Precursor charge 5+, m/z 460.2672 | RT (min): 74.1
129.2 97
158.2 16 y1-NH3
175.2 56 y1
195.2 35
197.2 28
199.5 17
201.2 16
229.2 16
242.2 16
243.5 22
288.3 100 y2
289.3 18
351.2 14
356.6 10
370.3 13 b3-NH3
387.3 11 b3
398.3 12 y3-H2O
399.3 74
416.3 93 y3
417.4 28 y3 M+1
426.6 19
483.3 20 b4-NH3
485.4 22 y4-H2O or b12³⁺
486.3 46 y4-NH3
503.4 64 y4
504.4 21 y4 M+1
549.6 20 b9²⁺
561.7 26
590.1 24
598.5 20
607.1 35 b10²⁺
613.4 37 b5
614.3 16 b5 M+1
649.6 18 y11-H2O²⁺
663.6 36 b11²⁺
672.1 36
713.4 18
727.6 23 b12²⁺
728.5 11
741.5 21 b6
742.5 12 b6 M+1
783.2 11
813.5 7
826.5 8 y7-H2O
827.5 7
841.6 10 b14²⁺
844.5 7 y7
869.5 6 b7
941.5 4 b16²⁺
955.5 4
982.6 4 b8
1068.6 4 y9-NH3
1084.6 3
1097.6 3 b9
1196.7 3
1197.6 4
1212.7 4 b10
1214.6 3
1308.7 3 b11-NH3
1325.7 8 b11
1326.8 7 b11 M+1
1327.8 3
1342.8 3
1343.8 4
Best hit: KEELLKQLDDLKVELSQLR (99%)
Molecular formula: C101H177N27O33; Mass error: -0.3 ppm; Share of listed intensity explained: 58%; Backbone bonds with an ion: 14 of 18; From protein: Large ribosomal subunit protein uL29 (Rpl35, Q6ZWV7); Position in protein: 14-32; Taxon: Mus musculus; Precursor neutral mass: 2296.300 Da

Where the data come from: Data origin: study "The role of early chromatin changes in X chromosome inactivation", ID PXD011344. The sample was obtained from Mus musculus. Sample conditions: strain: TX1072 female embryonic stem cell line or derived clone; material: embryonic stem cell nuclear extract; extract: anti-FLAG immunoprecipitation, on-bead digest. The digesting enzyme was trypsin. Setup: Orbitrap Fusion, HCD. Fragments were measured at unit resolution, so match them within 0.5 m/z.